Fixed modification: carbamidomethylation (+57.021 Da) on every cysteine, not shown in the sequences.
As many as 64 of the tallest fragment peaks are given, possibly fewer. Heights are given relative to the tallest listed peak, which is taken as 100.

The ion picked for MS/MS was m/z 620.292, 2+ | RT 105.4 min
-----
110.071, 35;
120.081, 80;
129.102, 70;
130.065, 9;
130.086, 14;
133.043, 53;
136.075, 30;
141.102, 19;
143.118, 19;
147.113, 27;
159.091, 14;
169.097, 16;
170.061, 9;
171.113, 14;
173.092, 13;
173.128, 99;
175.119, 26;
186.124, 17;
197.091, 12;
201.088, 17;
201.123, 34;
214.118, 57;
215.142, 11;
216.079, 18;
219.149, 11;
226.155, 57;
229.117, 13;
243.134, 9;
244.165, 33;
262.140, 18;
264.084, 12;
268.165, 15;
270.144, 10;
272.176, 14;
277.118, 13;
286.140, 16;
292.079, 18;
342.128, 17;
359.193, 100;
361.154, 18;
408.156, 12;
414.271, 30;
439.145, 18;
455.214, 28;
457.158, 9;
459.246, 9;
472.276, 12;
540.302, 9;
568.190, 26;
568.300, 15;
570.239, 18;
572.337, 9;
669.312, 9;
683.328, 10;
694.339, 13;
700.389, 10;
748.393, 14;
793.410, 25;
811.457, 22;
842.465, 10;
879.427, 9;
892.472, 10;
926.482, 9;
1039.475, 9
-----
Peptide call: SLCMFEIPKD
Certainty: 99%
Also possible: -
Mods: only the fixed ones
Bonds covered: 6 of 9
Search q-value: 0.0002
Organism: Mus musculus
Observed mass: 1238.569 Da
Order not shown by the fragments: S1-L2, F5-E6, K9-D10
Interpreted peaks: 120.08 immonium F, 133.04 immonium C(cam), 173.13 a2, 201.12 b2, 262.14 y2, 359.19 y3, 361.15 b3, 408.16 internal MFE, 439.15 internal CMF, 472.28 y4, 568.19 internal CMFE, 748.39 y6, 879.43 y7

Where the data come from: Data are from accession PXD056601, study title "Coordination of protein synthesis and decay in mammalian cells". organism=Mus musculus. The proteins were cleaved with trypsin. Instrument and fragmentation method: Orbitrap Exploris 480, HCD.